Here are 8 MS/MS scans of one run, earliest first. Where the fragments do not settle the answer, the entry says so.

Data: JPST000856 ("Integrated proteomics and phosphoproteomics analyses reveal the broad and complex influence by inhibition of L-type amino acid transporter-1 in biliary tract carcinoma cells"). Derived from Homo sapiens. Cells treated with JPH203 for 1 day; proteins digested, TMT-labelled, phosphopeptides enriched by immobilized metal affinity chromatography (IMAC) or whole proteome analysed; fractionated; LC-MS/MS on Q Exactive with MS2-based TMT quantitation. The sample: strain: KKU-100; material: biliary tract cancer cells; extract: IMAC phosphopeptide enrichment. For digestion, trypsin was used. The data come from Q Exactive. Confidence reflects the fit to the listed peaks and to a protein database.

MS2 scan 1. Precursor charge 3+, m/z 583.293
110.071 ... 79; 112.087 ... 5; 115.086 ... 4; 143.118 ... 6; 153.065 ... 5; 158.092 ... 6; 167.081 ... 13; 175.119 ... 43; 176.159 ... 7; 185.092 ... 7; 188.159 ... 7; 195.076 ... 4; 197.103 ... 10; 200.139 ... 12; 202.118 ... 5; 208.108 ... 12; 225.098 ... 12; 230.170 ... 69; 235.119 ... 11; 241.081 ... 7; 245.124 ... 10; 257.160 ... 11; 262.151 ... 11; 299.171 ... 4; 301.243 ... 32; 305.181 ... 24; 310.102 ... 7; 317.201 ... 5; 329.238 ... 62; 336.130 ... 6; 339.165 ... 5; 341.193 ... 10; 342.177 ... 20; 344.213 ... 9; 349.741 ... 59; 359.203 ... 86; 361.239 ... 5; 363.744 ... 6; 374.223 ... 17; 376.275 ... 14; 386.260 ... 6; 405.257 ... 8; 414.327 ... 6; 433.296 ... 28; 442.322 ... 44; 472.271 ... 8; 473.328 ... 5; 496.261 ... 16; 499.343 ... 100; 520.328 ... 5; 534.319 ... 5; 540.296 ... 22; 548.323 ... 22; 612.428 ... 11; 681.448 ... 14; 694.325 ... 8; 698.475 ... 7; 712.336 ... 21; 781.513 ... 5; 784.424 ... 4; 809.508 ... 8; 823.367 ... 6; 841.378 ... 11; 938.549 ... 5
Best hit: [TMT6plex]-VIGIS[Phospho]QEESHPSR
Match probability: 0.99
Formula: C68[13C]4H120N20[15N]O27P; Theoretical neutral mass: 1746.8505 Da; Cleavages seen: 10 of 12; Protein's organism: Homo sapiens
Fragment matches:
ion	m/z
b3	499.343
y3	359.203
imm. H	110.071
intact tag	230.170
b1	329.238
b2	442.322
y1	175.119
a1	301.243
y6	712.336
y3-NH3	342.177
y4	496.261
b5-H3PO4	681.448
int PS-H2O	167.081
int SH	225.098
b4	612.428
y7	841.378
y2	262.151
int HP	235.119
y3-H2O	341.193
y2-NH3	245.124
int SH-CO	197.103
y6-H2O	694.325
b6-H3PO4	809.508
int PS	185.092
y1-NH3	158.092
y7-H2O	823.367
a2	414.327
imm. R-NH3	112.087
b7-H3PO4	938.549

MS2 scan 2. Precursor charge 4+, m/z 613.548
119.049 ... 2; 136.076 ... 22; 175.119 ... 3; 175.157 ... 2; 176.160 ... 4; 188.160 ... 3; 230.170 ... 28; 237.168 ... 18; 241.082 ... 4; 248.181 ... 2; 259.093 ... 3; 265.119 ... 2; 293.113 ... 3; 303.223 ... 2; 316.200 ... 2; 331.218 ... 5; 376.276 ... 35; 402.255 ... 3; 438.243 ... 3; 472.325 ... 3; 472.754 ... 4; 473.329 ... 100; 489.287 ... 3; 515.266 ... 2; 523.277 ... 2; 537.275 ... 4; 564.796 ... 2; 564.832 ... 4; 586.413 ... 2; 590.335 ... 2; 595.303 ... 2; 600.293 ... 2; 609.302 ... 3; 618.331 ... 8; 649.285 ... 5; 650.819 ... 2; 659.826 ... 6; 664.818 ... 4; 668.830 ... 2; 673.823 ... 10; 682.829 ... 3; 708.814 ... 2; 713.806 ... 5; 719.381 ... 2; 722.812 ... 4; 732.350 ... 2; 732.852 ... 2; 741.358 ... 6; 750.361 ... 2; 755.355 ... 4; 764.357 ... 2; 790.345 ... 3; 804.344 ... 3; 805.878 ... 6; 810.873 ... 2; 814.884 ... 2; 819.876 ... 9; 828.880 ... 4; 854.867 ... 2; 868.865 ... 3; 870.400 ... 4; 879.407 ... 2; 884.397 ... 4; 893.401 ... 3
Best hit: [TMT6plex]-TASETRS[Phospho]EGSEYEEIPK[TMT6plex]
Match probability: 0.95
Formula: C95[13C]8H166N23[15N]2O41P; Theoretical neutral mass: 2450.1620 Da; Cleavages seen: 12 of 16; Protein's organism: Homo sapiens
Fragment matches:
ion	m/z
y2	473.329
y1	376.276
intact tag	230.170
imm. Y	136.076
y2++	237.168
b11-H3PO4++	673.823
b13-H3PO4++	819.876
b4	618.331
b11-H2O++	713.806
b10-H2O++	649.285
b1	331.218
b11++	722.812
b12-H3PO4++	755.355
b8-H3PO4++	537.275
b14-H3PO4++	884.397
int EE-H2O	241.082
b7-H3PO4++	472.754
b2	402.255
int EE	259.093
b3	489.287
b6++	438.243
int EY	293.113
b12++	804.344
b13++	868.865
int EY-CO	265.119
y3	586.413
a4	590.335
b5	719.381
a1	303.223

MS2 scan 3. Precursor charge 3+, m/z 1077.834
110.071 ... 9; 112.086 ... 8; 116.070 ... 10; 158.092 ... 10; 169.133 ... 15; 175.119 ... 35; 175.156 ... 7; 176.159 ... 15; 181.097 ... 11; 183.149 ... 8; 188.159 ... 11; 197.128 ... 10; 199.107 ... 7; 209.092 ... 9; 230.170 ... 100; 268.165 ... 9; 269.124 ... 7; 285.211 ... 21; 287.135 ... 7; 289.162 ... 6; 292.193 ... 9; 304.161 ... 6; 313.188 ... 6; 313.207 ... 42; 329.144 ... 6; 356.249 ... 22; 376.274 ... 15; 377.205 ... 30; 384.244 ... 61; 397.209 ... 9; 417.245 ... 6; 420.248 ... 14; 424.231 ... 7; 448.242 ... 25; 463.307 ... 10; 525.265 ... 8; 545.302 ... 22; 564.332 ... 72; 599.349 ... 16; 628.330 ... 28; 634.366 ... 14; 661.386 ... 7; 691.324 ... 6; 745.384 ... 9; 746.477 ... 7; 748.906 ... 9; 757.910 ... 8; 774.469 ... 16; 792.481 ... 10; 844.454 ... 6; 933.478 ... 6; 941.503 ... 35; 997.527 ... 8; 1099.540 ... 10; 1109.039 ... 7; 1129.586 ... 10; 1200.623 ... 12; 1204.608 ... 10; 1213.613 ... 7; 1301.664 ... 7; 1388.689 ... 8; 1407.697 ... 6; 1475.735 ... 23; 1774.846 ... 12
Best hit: [TMT6plex]-M[Oxidation]APT[Phospho]PIPTRS[Phospho]PSDSSTASTPVAEQIER
Match probability: 0.85
Next best: [TMT6plex]-M[Oxidation]APT[Phospho]PIPT[Phospho]RSPSDSSTASTPVAEQIER (prob. 0.10)
Same sequence; the site is what is uncertain.
Formula: C126[13C]4H218N35[15N]O53P2S; Theoretical neutral mass: 3230.4770 Da; Cleavages seen: 15 of 26; Protein's organism: Homo sapiens
Fragment matches, assuming the first:
ion	m/z
intact tag	230.170
b2-CH4SO	384.244
y8	941.503
y1	175.119
b1	377.205
b4-H3PO4	628.330
b2	448.242
y14	1475.735
b3	545.302
a2	420.248
y17	1774.846
y11	1200.623
y23-H3PO4++	1204.608
y1-NH3	158.092
y10	1129.586
y21-H3PO4++	1099.540
int PVA	268.165
y6	745.384
int PVAE	397.209
int PVAEQ	525.265
y13	1388.689
imm. R-NH3	112.086
y2-NH3	287.135
y12	1301.664
y3	417.245
int AEQ	329.144
y7	844.454
y2	304.161

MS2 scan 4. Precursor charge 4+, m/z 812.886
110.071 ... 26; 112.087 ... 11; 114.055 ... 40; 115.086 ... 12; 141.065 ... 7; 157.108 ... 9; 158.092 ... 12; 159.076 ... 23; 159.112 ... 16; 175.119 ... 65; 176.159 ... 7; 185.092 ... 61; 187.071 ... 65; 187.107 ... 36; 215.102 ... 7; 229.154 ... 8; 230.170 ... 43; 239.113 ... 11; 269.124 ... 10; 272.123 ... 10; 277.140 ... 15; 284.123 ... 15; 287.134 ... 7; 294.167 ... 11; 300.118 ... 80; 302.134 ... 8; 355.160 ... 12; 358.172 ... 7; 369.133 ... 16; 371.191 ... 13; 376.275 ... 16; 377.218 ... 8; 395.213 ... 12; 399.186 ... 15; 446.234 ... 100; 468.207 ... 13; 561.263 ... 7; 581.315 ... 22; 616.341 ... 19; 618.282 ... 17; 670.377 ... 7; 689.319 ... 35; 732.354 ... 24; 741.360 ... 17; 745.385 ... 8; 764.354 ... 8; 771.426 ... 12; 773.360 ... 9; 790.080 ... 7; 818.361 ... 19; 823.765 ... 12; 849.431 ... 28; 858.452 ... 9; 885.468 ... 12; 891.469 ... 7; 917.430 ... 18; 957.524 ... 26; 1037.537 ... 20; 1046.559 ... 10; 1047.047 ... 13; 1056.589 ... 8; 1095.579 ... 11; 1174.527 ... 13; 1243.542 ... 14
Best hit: [Acetyl]-AADVSVTHRPPLS[Phospho]PK[TMT6plex]S[Phospho]GAEVEAGDAAER
Match probability: 0.50
Next best: [Acetyl]-AADVS[Phospho]VTHRPPLSPK[TMT6plex]S[Phospho]GAEVEAGDAAER (prob. 0.30); [Acetyl]-AADVS[Phospho]VTHRPPLS[Phospho]PK[TMT6plex]SGAEVEAGDAAER (prob. 0.10); [Acetyl]-AADVSVT[Phospho]HRPPLSPK[TMT6plex]S[Phospho]GAEVEAGDAAER (prob. 0.05)
Same sequence; the site is what is uncertain.
Protein's organism: Homo sapiens
Fragment matches, assuming the first:
ion	m/z
y4	446.234
b3	300.118
y1	175.119
int AD	187.071
b2	185.092
intact tag	230.170
b1	114.055
int VS	187.107
y7	689.319
y15-H3PO4++	849.431
imm. H	110.071
int AD-CO	159.076
y8	818.361
y9	917.430
y6	618.282
int VS-CO	159.112
int DVS-H2O	284.123
b4	399.186
y13-H3PO4	1243.542
y12	1174.527
b5-H2O	468.207
a4	371.191
y1-NH3	158.092
int THR	395.213
int TH	239.113
imm. R-NH3	112.087
int HR	294.167
a3	272.123
y1-H2O	157.108
int DVS	302.134
int DV	215.102
y3-NH3	358.172
y2-NH3	287.134
y5	561.263

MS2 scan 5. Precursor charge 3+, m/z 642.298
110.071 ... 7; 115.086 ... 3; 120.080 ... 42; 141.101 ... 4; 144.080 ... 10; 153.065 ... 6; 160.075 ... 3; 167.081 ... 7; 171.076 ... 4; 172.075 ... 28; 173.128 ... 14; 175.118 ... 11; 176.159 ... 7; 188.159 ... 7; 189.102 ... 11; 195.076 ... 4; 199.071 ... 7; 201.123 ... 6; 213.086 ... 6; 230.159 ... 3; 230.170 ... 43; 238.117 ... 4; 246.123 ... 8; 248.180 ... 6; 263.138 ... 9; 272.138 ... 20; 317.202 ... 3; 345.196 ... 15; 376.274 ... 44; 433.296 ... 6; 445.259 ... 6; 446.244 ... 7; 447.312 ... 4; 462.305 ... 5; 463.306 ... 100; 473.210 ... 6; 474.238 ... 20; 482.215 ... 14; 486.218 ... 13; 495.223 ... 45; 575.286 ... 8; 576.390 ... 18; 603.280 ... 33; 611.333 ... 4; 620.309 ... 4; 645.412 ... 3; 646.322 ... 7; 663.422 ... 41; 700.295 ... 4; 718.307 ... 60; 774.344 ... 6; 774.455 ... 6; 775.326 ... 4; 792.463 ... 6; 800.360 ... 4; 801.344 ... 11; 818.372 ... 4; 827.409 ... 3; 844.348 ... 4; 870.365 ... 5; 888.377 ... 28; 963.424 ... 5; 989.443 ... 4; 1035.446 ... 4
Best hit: [TMT6plex]-DEEDTS[Phospho]FESLSK[TMT6plex]
Match probability: 0.50
Next best: [TMT6plex]-DEEDT[Phospho]SFESLSK[TMT6plex] (prob. 0.45)
Same sequence; the site is what is uncertain.
Protein's organism: Homo sapiens
Fragment matches, assuming the first:
ion	m/z
y2	463.306
b4	718.307
y1	376.274
intact tag	230.170
imm. F	120.080
y4	663.422
b3	603.280
b6-H3PO4	888.377
b2	474.238
y3	576.390
b1	345.196
int SL-CO	173.128
b5-H2O	801.344
a3	575.286
a2	446.244
y5	792.463
int SL	201.123
y5-H2O	774.455
b4-H2O	700.295
b7-H3PO4	1035.446
y4-H2O	645.412
a1	317.202

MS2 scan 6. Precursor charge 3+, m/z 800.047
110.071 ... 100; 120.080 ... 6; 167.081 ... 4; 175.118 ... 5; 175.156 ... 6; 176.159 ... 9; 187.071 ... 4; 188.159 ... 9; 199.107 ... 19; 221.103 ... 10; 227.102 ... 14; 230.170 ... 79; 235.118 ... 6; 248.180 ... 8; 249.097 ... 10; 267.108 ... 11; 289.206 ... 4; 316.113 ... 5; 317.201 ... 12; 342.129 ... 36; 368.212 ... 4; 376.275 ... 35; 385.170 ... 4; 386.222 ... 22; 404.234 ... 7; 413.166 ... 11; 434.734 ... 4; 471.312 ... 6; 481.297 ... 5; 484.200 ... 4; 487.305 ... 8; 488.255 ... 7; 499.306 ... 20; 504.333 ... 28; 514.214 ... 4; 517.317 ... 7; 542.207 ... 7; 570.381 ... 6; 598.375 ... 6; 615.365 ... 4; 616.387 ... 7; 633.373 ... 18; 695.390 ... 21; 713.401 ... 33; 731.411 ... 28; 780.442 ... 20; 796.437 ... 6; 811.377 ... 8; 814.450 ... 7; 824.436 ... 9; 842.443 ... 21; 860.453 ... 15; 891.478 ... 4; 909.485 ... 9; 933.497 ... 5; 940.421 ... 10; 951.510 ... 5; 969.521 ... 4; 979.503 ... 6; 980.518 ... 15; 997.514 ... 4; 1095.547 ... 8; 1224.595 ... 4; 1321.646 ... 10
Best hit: [TMT6plex]-SS[Phospho]LVDEHPEDAEFEQK[TMT6plex]
Match probability: 0.98
Formula: C95[13C]8H159N22[15N]2O39P; Theoretical neutral mass: 2397.1143 Da; Cleavages seen: 13 of 15; Protein's organism: Homo sapiens
Fragment matches:
ion	m/z
imm. H	110.071
intact tag	230.170
int PED	342.129
y1	376.275
b5-H3PO4	713.401
y2	504.333
b2-H3PO4	386.222
b6-H3PO4	842.443
b3-H3PO4	499.306
y4	780.442
int PE-CO	199.107
y3	633.373
y6	980.518
int PE	227.102
b1	317.201
int EH	267.108
int PEDA	413.166
int EH-H2O	249.097
y9	1321.646
b6	940.421
y5	909.485
y7	1095.547
b5	811.377
y2-NH3	487.305
int PEDAE	542.207
int HP	235.118
b4-H3PO4	598.375
imm. F	120.080
b7-H3PO4	979.503
int EDA	316.113
y5-H2O	891.478
y3-H2O	615.365
a1	289.206
y8	1224.595
int DA	187.071
b2	484.200

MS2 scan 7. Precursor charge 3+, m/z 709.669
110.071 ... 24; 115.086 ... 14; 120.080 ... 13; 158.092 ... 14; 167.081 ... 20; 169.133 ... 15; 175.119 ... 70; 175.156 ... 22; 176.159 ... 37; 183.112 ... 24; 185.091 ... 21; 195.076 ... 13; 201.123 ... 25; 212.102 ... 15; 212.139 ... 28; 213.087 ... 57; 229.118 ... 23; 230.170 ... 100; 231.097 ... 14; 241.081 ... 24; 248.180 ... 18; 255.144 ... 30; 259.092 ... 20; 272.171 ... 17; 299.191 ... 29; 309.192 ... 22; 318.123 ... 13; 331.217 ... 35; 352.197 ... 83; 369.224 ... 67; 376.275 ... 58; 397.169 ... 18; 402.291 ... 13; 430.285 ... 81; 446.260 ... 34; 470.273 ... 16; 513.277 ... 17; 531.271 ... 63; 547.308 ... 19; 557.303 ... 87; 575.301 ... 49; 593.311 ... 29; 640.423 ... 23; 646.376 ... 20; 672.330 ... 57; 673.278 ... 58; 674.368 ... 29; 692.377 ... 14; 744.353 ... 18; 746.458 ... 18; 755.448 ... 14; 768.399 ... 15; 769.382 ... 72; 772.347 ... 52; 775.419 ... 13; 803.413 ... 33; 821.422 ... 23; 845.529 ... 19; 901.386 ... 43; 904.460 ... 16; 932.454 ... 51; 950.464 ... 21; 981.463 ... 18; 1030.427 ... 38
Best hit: [TMT6plex]-S[Phospho]FEVEEVETPNSTPPR
Match probability: 0.99
Formula: C86[13C]4H141N21[15N]O35P; Theoretical neutral mass: 2125.9772 Da; Cleavages seen: 11 of 15; Protein's organism: Homo sapiens
Fragment matches:
ion	m/z
intact tag	230.170
y5	557.303
y3-NH3	352.197
y1	175.119
y3	369.224
b3	673.278
int ET-H2O	213.087
b4	772.347
b6-H3PO4	932.454
b3-H3PO4	575.301
b5	901.386
b6	1030.427
b2-H3PO4	446.260
b5-H3PO4	803.413
y2-NH3	255.144
b4-H3PO4	674.368
int EV-CO	201.123
int EE-H2O	241.081
int EV	229.118
int EE	259.092
a4	744.353
b1	397.169
y9-NH3	981.463
y2	272.171
y4	470.273
y7	768.399
int PN	212.102
y1-NH3	158.092
int ET	231.097
imm. F	120.080

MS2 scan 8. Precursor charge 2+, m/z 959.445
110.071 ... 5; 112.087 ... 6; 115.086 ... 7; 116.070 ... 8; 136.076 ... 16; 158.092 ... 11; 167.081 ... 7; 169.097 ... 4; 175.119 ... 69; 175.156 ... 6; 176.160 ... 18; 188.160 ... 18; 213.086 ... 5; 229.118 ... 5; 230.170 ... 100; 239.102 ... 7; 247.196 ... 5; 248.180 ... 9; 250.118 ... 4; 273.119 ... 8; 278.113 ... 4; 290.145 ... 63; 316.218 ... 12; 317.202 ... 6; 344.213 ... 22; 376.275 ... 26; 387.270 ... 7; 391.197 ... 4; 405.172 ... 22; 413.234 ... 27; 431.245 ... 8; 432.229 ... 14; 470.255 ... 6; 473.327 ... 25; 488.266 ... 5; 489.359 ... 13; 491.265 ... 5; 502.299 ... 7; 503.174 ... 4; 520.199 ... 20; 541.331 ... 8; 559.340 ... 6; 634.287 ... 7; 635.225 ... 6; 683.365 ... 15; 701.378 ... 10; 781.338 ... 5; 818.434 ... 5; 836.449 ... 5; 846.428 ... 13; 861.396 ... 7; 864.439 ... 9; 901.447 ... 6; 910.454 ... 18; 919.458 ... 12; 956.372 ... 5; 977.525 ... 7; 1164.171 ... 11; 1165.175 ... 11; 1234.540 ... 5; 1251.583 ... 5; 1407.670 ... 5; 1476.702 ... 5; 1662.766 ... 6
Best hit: [TMT6plex]-NS[Phospho]GVNYLILDDDDR
Match probability: 0.99
Formula: C75[13C]4H126N20[15N]O32P; Theoretical neutral mass: 1916.8720 Da; Cleavages seen: 10 of 13; Protein's organism: Homo sapiens
Fragment matches:
ion	m/z
intact tag	230.170
y1	175.119
y2	290.145
b2-H3PO4	413.234
y3	405.172
b1	344.213
y4	520.199
precursor-H3PO4++	910.454
imm. Y	136.076
b5-H3PO4	683.365
b6-H3PO4	846.428
a1	316.218
y1-NH3	158.092
y2-NH3	273.119
y7	861.396
b3-H3PO4	470.255
imm. R-NH3	112.087
y5	635.225
b5	781.338
int LD	229.118
y10	1251.583
y12	1407.670
y13-H3PO4	1476.702
int NY-CO	250.118
y4-NH3	503.174
int NYL	391.197
int NY	278.113